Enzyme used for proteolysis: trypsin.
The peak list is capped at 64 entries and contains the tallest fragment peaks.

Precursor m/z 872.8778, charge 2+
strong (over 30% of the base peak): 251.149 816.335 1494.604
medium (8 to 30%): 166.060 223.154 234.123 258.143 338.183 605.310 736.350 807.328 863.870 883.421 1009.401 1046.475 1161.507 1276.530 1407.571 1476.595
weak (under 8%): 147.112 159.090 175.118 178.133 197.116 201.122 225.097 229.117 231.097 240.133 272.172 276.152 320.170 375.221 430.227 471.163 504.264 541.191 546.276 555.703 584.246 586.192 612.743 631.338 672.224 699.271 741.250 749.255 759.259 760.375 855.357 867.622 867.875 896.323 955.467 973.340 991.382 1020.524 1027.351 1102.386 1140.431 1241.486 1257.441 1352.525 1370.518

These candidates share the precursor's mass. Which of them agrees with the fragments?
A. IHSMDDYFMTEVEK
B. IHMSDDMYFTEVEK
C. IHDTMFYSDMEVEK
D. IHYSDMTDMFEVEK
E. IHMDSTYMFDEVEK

Answer: A, IHSMDDYFMTEVEK. b and y ion matches: 21 for A, 16 for B, 9 for C, 9 for D and 11 for E.

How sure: 99%
Interpreted peaks: 147.11 = y1, 201.12 = int(EV-CO), 223.15 = a2, 225.10 = int(HS), 229.12 = int(EV), 231.10 = int(TE), 251.15 = b2, 258.14 = y2-H2O, 276.15 = y2, 320.17 = b3-H2O, 338.18 = b3, 375.22 = y3, 471.16 = int(HSMD), 504.26 = y4, 541.19 = int(DDYF), 584.25 = b5, 605.31 = y5, 699.27 = b6, 736.35 = y6, 807.33 = y13-H2O²⁺, 816.34 = y13²⁺, 863.87 = precursor-H2O²⁺, 883.42 = y7, 991.38 = b8-H2O, 1009.40 = b8, 1046.48 = y8, 1140.43 = b9, 1161.51 = y9, 1241.49 = b10, 1276.53 = y10, 1352.53 = b11-H2O, 1370.52 = b11, 1407.57 = y11, 1476.60 = y12-H2O, 1494.60 = y12